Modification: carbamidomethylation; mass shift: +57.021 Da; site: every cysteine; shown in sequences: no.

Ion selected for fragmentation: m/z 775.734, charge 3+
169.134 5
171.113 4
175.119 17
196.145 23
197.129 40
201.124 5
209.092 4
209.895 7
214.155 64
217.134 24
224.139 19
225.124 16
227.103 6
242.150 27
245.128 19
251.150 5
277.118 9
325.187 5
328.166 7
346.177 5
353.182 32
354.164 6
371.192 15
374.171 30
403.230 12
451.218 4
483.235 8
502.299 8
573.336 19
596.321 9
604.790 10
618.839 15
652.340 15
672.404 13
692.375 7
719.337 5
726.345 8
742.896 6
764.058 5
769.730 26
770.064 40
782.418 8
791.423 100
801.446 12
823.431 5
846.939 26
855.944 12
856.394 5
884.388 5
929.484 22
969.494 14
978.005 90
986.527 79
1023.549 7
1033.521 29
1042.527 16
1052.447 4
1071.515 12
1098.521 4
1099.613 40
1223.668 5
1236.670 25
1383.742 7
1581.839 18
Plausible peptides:
  QIEPFEPTFHLGQEVAVVER [99%]
Modified residues: none
Molecular formula: C106H161N27O32
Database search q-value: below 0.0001
Measured neutral mass: 2324.180 Da
Annotation: 791.423 [y14++]; 978.005 [y17++]; 986.527 [y9]; 214.155 [a2]; 770.064 [precursor-NH3+++]; 1099.613 [y10]; 353.182 [b3-H2O]; 374.171 [internal EPF]; 1033.521 [y18-H2O++]; 242.150 [b2]; 846.939 [y15-H2O++]; 769.730 [precursor-H2O+++]; 1236.670 [y11]; 217.134 [internal PF-CO]; 929.484 [y16++]; 224.139 [b2-H2O]; 573.336 [y5]; 245.128 [internal PF]; 1581.839 [y14]; 175.119 [y1]; 225.124 [b2-NH3]; 1042.527 [y18++]; 652.340 [y17+++]; 371.192 [b3]; 618.839 [y11++]; 969.494 [y9-NH3]; 672.404 [y6]; 855.944 [y15++]; 801.446 [y7]; 403.230 [y3]; 1071.515 [b9-H2O]; 604.790 [b10-H2O++]; 277.118 [internal FE]; 596.321 [internal PTFHL]; 483.235 [internal PTFH]; 726.345 [b6-H2O]; 782.418 [y14-H2O++]; 502.299 [y4]; 328.166 [internal PTF-H2O]; 1383.742 [y12]; 692.375 [y12++]; 354.164 [b3-NH3]; 742.896 [y13++]; 227.103 [internal EP]; 346.177 [internal PTF]; 719.337 [internal PFEPTF]; 251.150 [internal HL]; 451.218 [b4-NH3]; 209.092 [internal EP-H2O]; 171.113 [internal LG]

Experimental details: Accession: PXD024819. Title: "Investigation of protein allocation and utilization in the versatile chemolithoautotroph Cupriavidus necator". Sample species: Cupriavidus necator H16. Digestion: trypsin. These are HCD spectra acquired on Q Exactive HF.